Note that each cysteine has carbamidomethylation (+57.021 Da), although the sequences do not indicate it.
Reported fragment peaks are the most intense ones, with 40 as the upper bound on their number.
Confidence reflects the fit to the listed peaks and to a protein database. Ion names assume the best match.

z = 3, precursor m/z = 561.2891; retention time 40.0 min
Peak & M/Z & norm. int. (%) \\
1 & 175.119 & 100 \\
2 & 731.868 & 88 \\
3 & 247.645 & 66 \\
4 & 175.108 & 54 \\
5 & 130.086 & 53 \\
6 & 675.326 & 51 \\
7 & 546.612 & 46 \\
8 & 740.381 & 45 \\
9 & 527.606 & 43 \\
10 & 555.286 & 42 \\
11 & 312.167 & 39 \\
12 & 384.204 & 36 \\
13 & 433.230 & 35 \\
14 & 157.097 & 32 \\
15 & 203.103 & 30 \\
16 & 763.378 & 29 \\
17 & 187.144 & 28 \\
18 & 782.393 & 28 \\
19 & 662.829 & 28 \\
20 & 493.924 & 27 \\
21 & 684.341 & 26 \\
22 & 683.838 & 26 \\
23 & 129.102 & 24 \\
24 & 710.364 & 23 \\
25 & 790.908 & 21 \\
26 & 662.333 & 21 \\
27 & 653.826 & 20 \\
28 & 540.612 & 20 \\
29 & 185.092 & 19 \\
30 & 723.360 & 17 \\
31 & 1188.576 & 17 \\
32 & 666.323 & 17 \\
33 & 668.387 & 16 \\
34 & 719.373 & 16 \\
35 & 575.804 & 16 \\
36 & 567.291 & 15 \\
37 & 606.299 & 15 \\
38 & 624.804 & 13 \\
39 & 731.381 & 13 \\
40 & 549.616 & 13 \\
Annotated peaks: y1 = 175.119, y3 2+ = 247.645, y4 2+ = 312.167, y6 2+ = 433.230, y8 2+ = 575.804, y10 2+ = 683.838, y11 2+ = 740.381, y11 3+ = 493.924, y12 2+ = 790.908, y12 3+ = 527.606, b2 = 203.103, b10 = 1188.576, y4-NH3 = 606.299, y8-NH3 2+ = 567.291, y9-NH3 2+ = 624.804, y10-NH3 2+ = 675.326, y11-H2O 2+ = 731.381, y11-NH3 2+ = 731.868, y12-NH3 2+ = 782.393, b2-H2O = 185.092, a2 = 175.108, precursor-H2O 3+ = 555.286, y10 2+ 13C = 684.341
Peptide call: TTLTDRELEEYRR
Probability: 99%
Mods: none
Intensity explained: 65%
Protein: Alpha-adducin (ADD1, P35611)

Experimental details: Sample: Homo sapiens. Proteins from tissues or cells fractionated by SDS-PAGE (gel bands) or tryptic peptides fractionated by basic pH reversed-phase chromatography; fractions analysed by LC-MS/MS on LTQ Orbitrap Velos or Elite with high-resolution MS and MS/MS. Conditions of this sample: clinical group: histologically normal; time: adult; material: testis; extract: SDS-PAGE gel protein fractionation; method: gel fractionation, LTQ Orbitrap Elite; fraction: 08. The peptide ions were fragmented by HCD.